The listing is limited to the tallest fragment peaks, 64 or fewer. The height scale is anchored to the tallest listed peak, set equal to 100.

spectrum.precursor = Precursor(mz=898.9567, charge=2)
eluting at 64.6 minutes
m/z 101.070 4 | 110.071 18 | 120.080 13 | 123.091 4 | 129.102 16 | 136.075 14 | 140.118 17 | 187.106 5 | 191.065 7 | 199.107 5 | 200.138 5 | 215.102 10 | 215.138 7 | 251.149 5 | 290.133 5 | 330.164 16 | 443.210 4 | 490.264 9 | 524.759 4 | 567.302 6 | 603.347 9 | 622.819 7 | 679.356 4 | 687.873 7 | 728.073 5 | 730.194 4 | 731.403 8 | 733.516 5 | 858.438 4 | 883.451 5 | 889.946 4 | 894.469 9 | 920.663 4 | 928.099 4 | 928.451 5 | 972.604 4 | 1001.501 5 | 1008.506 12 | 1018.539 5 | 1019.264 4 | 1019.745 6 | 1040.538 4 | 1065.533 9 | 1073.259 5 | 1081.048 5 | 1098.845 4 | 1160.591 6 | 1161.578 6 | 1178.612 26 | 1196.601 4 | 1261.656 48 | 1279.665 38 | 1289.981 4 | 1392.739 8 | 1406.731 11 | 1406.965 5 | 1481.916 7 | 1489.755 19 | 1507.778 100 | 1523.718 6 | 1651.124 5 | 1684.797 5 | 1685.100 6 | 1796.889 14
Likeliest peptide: TPYKIQYNGLTLDVDG
Certainty: 99%
Elemental formula: C81H125N19O27
Cleavages seen: 12 of 15
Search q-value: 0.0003
Observed mass: 1795.899 Da
Order taken from the database: T1-P2, Y3-K4, D15-G16
Explained peaks: imm. Q = 101.070; imm. Y = 136.075; int. DV-28 = 187.106; y2 = 191.065; b2 = 199.107; int. DV = 215.102; int. LT = 215.138; y3 = 290.133; int. TLD = 330.164; int. LDVD = 443.210; b4 = 490.264; b9-17^2 = 524.759; b5 = 603.347; b12-18^2 = 687.873; b6 = 731.403; precursor-18^2 = 889.946; b7 = 894.469; b8 = 1008.506; b9 = 1065.533; b10-18 = 1160.591; b10-17 = 1161.578; b10 = 1178.612; b11-18 = 1261.656; b11 = 1279.665; b12 = 1392.739; b13-18 = 1489.755; b13 = 1507.778; precursor = 1796.889

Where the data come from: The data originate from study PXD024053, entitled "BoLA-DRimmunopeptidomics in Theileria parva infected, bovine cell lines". The sample was obtained from Bos taurus. Prep note: protease digestion skipped.